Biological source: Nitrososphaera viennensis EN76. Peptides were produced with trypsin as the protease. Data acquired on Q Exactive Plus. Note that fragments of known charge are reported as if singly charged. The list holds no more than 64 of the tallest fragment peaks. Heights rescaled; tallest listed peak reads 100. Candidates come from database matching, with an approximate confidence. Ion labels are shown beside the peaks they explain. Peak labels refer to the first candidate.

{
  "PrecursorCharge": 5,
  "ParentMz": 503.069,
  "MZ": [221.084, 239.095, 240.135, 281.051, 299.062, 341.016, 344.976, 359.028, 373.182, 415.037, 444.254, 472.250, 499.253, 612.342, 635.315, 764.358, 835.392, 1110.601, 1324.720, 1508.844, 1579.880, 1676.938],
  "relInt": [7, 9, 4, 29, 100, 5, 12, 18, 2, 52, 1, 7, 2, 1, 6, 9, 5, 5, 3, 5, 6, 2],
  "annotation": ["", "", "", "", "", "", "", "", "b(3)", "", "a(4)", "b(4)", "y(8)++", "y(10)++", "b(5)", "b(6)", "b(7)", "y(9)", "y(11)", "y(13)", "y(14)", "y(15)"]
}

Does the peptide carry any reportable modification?
None to report.

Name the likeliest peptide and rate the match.
* SREVYEAPAALTIIEAHRDLEK: 99%

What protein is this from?
Argininosuccinate synthase (argG, A0A060HL48), residues 271 to 292.

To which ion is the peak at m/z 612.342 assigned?
Peak at m/z 612.342, assigned y(10)++: the last 10 residues (IIEAHRDLEK), charge 2+.